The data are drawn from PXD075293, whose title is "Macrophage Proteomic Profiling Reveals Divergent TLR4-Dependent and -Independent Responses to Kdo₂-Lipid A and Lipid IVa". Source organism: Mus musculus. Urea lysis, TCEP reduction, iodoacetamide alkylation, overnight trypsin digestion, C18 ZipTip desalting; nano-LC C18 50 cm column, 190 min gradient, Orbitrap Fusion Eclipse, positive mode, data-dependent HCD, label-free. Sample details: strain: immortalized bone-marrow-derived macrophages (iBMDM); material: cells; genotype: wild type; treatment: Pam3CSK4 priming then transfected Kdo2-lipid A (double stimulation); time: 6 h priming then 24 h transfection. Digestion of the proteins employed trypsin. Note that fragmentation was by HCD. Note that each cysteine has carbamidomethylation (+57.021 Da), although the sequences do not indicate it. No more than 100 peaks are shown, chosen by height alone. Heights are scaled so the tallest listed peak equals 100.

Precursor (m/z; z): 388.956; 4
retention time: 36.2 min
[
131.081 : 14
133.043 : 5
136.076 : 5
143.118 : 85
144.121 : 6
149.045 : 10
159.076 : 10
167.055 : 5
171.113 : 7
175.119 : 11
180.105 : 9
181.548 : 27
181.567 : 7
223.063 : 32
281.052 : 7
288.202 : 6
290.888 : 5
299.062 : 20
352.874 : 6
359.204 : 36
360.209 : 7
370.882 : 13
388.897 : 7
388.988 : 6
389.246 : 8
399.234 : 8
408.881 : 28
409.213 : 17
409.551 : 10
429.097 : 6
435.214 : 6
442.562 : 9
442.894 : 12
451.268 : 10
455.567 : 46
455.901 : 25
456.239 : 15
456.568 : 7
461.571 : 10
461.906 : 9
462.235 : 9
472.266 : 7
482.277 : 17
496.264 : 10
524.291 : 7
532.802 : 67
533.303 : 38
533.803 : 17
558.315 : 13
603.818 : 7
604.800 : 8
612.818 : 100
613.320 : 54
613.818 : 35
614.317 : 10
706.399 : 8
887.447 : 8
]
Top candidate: GLGTCTTRPIHPSR, almost certain, 99%
Mods: only the fixed ones
Calculated monoisotopic mass: 1551.7940 Da
Cleavages seen: 9 of 13
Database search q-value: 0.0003
Observed mass: 1551.795 Da
Peak assignments:
612.818 → y10++
143.118 → a2+
532.802 → y9++
613.320 → y10++ isotope
533.303 → y9++ isotope
359.204 → y3+
613.818 → y10++ 2nd isotope
408.881 → y10+++
533.803 → y9++ 2nd isotope
409.213 → y10+++ isotope
482.277 → y8++
131.081 → internal GT-CO
442.894 → y11+++ isotope
175.119 → y1+
496.264 → y4+
614.317 → y10++ 3rd isotope
159.076 → internal GT
461.571 → y12+++
409.551 → y10+++ 2nd isotope
180.105 → y3++
461.906 → y12+++ isotope
442.562 → y11+++
706.399 → y6+
171.113 → b2+
360.209 → y3+ isotope
524.291 → y9-NH3++
144.121 → a2+ isotope
133.043 → immonium C(cam)